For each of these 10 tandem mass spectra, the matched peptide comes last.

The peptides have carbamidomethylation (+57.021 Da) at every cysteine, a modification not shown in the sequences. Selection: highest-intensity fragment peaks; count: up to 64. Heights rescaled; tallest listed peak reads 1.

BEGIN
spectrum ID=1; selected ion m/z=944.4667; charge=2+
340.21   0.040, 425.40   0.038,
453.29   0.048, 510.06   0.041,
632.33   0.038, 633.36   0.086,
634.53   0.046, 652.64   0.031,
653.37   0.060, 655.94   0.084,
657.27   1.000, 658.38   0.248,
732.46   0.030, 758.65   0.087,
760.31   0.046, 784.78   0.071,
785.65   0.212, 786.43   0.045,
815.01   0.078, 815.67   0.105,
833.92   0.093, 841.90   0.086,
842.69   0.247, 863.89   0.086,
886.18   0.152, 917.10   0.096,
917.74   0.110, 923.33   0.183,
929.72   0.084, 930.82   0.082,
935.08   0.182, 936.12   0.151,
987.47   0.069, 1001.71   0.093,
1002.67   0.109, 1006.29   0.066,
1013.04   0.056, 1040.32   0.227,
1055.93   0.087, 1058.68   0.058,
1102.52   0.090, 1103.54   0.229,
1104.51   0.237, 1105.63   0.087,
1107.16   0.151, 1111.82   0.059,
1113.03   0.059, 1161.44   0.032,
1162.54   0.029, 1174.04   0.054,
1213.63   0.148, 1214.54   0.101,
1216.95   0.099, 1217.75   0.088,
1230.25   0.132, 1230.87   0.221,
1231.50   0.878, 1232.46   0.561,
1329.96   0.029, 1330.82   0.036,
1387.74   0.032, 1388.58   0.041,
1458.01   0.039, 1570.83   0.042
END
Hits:
* AIIEMSDELTQPEIIGE (90%)
PTMs: none
Mass error: +0.3 ppm
Cleavages seen: 5 of 16
Assigned peaks: y6 (657.27) | y6 isotope (658.38) | a7 (732.46) | b7 (760.31) | y8 (886.18) | b9 (1002.67) | b10 (1103.54) | b11-H2O (1213.63) | b11 (1231.50) | b11 isotope (1232.46) | b14 (1570.83)

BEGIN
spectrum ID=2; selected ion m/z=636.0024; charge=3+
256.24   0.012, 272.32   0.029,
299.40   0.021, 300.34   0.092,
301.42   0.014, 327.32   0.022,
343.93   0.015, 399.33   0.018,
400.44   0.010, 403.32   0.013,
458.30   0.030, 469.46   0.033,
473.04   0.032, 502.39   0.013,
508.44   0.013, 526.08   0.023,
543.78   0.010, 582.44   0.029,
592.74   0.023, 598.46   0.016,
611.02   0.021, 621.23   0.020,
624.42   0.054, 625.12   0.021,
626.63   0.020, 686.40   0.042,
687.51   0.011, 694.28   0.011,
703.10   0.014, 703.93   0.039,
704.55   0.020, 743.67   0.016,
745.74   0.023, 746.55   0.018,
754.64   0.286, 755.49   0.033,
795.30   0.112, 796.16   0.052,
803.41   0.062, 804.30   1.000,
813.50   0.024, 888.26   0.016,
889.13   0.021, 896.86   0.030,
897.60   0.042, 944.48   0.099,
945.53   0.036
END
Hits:
* IWVTNEIIHNPSVNNR (99%)
PTMs: none
Mass error: -0.2 ppm
Cleavages seen: 8 of 15
Assigned peaks: b2 (300.34) | y8++ (469.46) | y9++ (526.08) | y10++ (582.44) | b10++ (611.02) | y6 (686.40) | y6 isotope (687.51) | y12++ (703.93) | y13++ (754.64) | y14-H2O++ or y14-NH3++ (795.30) | y14++ (804.30) | y15++ (896.86)

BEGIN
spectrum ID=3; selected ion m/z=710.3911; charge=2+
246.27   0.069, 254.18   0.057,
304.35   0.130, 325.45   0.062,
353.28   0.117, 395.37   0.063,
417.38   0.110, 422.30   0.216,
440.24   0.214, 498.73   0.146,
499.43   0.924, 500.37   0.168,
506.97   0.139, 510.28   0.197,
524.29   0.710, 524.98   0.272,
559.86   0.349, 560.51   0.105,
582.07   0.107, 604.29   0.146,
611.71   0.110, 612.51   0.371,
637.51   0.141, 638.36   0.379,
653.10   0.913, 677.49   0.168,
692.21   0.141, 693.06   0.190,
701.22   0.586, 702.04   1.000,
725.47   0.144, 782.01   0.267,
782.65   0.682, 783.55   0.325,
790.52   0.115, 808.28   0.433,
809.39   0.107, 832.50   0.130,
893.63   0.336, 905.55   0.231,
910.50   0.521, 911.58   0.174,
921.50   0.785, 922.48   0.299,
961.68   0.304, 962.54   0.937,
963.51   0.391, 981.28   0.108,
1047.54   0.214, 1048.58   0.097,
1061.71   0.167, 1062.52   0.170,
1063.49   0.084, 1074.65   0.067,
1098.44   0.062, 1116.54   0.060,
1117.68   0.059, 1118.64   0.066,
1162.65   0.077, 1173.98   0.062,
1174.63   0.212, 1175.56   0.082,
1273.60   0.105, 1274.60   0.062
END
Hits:
* DWAHQGLLPGVVK (99%)
PTMs: none
Mass error: +0.4 ppm
Cleavages seen: 10 of 12
Assigned peaks: y2 (246.27) | y5 (499.43) | y5 isotope (500.37) | b4 (510.28) | y10++ (524.29) | y11++ (559.86) | y6 (612.51) | b12++ (637.51) | b5 (638.36) | y12++ (653.10) | parent-H2O++ (701.22) | y7 (725.47) | y8 (782.65) | y8 isotope (783.55) | b7-H2O (790.52) | b7 (808.28) | b7 isotope (809.39) | y9 (910.50) | y9 isotope (911.58) | b8 (921.50) | b8 isotope (922.48) | y10 (1047.54) | y10 isotope (1048.58) | y11 (1118.64) | b11 (1174.63) | b11 isotope (1175.56) | b12 (1273.60) | b12 isotope (1274.60)

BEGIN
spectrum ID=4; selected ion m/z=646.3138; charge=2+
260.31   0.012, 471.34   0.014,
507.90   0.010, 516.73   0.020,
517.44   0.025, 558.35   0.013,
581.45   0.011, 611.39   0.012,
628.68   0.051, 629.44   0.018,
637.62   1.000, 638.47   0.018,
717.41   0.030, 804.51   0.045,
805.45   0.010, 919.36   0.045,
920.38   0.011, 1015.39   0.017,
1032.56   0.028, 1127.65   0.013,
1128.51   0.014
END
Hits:
* QMLDSAEQEIK (99%)
PTMs: none
Mass error: +0.4 ppm
Cleavages seen: 4 of 10
Assigned peaks: y4 (517.44) | b5-NH3 (558.35) | parent-H2O++ (637.62) | y6 (717.41) | y7 (804.51) | y7 isotope (805.45) | y8 (919.36) | y8 isotope (920.38)

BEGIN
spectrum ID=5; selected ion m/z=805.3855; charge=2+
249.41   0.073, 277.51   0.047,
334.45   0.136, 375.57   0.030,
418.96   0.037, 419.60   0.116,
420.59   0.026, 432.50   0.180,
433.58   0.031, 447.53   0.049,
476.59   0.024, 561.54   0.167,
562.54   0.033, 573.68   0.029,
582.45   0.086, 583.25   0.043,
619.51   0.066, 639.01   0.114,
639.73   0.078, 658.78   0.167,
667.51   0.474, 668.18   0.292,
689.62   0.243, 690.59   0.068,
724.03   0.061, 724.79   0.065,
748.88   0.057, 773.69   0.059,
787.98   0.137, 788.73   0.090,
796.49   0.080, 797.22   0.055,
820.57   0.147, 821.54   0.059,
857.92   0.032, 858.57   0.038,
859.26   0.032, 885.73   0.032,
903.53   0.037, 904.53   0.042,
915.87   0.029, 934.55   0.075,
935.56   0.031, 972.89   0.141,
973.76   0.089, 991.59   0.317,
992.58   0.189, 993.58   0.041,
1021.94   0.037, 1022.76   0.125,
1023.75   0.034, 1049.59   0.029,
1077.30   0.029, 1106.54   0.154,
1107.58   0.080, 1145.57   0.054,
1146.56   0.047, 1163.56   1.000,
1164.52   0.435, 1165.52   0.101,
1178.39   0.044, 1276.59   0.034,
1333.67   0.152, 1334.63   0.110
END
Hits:
* YLGIGDGNMQEGSLR (99%)
PTMs: none
Mass error: -0.1 ppm
Cleavages seen: 12 of 14
Assigned peaks: a2 (249.41) | b3 (334.45) | y3 (375.57) | a4 (419.60) | y4 (432.50) | y4 isotope (433.58) | b4 (447.53) | a5 (476.59) | y5 (561.54) | y5 isotope (562.54) | y11++ (582.45) | b6 (619.51) | y12++ (639.01) | y13++ (667.51) | y6 (689.62) | y6 isotope (690.59) | y14++ (724.03) | parent-H2O++ (796.49) | y7 (820.57) | y7 isotope (821.54) | b9-H2O (903.53) | b9-NH3 (904.53) | y8 (934.55) | y8 isotope (935.56) | y9 (991.59) | y9 isotope (992.58) | b10 (1049.59) | y10 (1106.54) | y10 isotope (1107.58) | y11-H2O (1145.57) | y11 (1163.56) | y11 isotope (1164.52) | y13 (1333.67) | y13 isotope (1334.63)

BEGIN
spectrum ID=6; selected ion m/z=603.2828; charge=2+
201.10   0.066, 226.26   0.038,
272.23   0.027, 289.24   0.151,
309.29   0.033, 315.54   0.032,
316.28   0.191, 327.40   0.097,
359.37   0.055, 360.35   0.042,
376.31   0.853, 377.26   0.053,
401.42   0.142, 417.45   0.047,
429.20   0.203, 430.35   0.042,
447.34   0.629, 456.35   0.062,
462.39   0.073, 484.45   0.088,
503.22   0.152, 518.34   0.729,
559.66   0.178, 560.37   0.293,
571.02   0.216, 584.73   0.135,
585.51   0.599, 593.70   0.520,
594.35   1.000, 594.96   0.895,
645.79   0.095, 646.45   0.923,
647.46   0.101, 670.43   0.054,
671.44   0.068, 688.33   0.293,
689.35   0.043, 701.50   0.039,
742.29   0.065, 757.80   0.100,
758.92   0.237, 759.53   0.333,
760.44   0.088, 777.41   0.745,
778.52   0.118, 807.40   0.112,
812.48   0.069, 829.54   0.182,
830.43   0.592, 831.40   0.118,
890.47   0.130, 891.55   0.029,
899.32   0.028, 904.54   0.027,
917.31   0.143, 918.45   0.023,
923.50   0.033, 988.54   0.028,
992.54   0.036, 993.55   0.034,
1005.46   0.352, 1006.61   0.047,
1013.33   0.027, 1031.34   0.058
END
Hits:
* AEDLMQAASNR (99%)
PTMs: none
Mass error: +0.3 ppm
Cleavages seen: 9 of 10
Assigned peaks: b2 (201.10) | y2-NH3 (272.23) | y2 (289.24) | b3 (316.28) | y3-NH3 (359.37) | y3 (376.31) | y3 isotope (377.26) | b4 (429.20) | y4 (447.34) | y9++ (503.22) | y5 (518.34) | b5 (560.37) | parent-H2O++ (594.35) | y6 (646.45) | y6 isotope (647.46) | b6-H2O (670.43) | b6-NH3 (671.44) | b6 (688.33) | b6 isotope (689.35) | b7-NH3 (742.29) | b7 (759.53) | b7 isotope (760.44) | y7 (777.41) | y7 isotope (778.52) | b8-H2O (812.48) | b8 (830.43) | b8 isotope (831.40) | y8 (890.47) | y8 isotope (891.55) | b9-H2O (899.32) | b9 (917.31) | b9 isotope (918.45) | y9-NH3 (988.54) | y9 (1005.46) | y9 isotope (1006.61) | b10 (1031.34)

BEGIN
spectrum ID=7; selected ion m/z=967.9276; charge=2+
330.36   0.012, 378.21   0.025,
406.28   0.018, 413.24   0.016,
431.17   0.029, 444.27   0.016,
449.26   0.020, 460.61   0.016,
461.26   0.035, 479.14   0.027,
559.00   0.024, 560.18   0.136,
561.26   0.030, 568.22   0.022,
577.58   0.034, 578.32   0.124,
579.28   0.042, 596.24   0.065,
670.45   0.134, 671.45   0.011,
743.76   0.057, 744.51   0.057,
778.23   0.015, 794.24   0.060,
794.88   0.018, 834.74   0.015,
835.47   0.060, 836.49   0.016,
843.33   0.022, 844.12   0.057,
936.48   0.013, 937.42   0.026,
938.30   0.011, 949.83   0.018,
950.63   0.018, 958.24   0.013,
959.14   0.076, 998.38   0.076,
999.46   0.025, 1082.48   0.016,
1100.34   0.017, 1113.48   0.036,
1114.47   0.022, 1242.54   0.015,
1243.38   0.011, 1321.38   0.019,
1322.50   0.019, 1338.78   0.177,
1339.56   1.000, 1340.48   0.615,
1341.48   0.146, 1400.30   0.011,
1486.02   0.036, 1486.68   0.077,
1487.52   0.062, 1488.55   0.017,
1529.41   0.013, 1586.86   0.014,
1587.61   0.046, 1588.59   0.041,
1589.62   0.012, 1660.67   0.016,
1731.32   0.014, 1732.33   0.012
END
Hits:
* FTVTFPEDYGNEEMAGK (99%)
PTMs: none
Mass error: +0.1 ppm
Cleavages seen: 7 of 16
Assigned peaks: b4-H2O (431.17) | a5 (568.22) | b5-H2O (578.32) | b5-H2O isotope (579.28) | b5 (596.24) | y12++ (670.45) | y13++ (743.76) | y8 (835.47) | y8 isotope (836.49) | y15++ (844.12) | b8 (937.42) | b8 isotope (938.30) | parent-H2O++ (959.14) | y9 (998.38) | y9 isotope (999.46) | y10 (1113.48) | y10 isotope (1114.47) | y12 (1339.56) | y12 isotope (1340.48) | y13 (1486.68) | y13 isotope (1487.52) | y14 (1587.61) | y14 isotope (1588.59)

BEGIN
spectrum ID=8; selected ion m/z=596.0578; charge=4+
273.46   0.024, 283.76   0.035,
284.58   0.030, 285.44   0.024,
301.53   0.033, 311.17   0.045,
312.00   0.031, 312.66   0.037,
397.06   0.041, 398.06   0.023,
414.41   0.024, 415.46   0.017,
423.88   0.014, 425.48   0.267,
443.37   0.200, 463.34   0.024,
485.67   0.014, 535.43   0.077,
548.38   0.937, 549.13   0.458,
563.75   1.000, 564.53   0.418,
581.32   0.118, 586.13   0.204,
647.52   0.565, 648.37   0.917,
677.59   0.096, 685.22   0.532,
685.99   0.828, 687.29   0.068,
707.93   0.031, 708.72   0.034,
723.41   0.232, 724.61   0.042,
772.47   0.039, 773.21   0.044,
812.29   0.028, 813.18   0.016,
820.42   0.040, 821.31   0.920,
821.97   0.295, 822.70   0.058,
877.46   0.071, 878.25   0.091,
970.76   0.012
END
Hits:
* GGTLLWIPEETHEVNKDSSLR (90%)
PTMs: none
Mass error: -0.1 ppm
Cleavages seen: 6 of 20
Assigned peaks: b4-H2O (311.17) | y16+++ (647.52) | y17+++ (685.22) | y6-H2O (687.29) | y12++ (707.93) | b7-H2O or b13-H2O++ (723.41) | y13++ (772.47) | b8-H2O (820.42) | y14++ (821.31) | y15++ (877.46)

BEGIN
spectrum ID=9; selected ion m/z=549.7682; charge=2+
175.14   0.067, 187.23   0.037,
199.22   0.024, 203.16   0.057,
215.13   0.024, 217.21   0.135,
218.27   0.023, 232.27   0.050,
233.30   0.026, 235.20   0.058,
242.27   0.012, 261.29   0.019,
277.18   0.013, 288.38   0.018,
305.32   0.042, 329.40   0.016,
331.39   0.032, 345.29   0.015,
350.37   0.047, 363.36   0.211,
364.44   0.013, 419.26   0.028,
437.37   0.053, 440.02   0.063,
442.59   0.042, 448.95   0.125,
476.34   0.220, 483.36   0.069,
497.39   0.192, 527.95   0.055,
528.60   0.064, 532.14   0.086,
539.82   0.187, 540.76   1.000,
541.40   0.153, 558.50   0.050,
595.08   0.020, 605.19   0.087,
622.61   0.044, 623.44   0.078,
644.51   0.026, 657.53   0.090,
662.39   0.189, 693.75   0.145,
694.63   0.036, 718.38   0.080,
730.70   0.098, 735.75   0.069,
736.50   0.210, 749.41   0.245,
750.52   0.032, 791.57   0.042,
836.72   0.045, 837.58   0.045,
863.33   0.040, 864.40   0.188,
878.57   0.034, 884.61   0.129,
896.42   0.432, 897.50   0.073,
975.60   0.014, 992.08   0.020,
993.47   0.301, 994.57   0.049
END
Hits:
* AMFSWLKES (99%)
PTMs: none
Mass error: +0.3 ppm
Cleavages seen: 7 of 8
Assigned peaks: a2 (175.14) | b2 (203.16) | y2-H2O (217.21) | y2 (235.20) | b3 (350.37) | y3 (363.36) | y3 isotope (364.44) | b4-H2O (419.26) | b4 (437.37) | y7++ (448.95) | y4 (476.34) | b8++ (497.39) | parent-H2O++ (540.76) | b5-H2O (605.19) | b5 (623.44) | y5-H2O (644.51) | y5 (662.39) | b6-H2O (718.38) | b6 (736.50) | y6 (749.41) | y6 isotope (750.52) | b7 (864.40) | y7-H2O (878.57) | y7 (896.42) | y7 isotope (897.50) | b8-H2O (975.60) | b8 (993.47) | b8 isotope (994.57)

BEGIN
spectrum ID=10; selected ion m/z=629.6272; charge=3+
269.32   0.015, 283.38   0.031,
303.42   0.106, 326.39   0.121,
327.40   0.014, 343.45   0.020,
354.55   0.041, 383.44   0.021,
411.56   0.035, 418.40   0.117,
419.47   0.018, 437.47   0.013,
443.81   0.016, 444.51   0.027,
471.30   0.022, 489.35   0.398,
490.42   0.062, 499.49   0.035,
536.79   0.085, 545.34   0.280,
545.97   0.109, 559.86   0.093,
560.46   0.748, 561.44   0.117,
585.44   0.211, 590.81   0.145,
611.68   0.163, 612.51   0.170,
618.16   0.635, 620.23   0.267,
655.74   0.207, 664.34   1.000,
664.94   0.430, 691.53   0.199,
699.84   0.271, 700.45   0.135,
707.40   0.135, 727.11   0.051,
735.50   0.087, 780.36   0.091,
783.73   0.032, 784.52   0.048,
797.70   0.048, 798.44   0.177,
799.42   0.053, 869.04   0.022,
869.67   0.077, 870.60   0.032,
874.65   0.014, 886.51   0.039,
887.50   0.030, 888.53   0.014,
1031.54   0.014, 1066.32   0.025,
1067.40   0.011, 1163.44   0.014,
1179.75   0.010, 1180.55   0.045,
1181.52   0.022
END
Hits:
* FPYTTSTPGNNFAADQR (99%)
PTMs: none
Mass error: +0.1 ppm
Cleavages seen: 7 of 16
Assigned peaks: y2 (303.42) | y6++ (354.55) | y7++ (411.56) | y3 (418.40) | y3 isotope (419.47) | y4-H2O (471.30) | y4 (489.35) | y4 isotope (490.42) | y10++ (545.34) | y5 (560.46) | y5 isotope (561.44) | b11++ (590.81) | b12++ (664.34) | b13++ (699.84) | y6 (707.40) | b14++ (735.50) | b7-H2O (780.36) | b7 (798.44) | b7 isotope (799.42) | b11 (1180.55) | b11 isotope (1181.52)

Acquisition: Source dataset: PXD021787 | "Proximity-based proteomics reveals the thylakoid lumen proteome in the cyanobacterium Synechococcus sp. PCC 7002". The study's record names Synechococcus sp. and Picosynechococcus sp. PCC 7002. The protease used was trypsin. Data acquired on Q Exactive HF-X. Fragment m/z values are accurate only to about 0.5.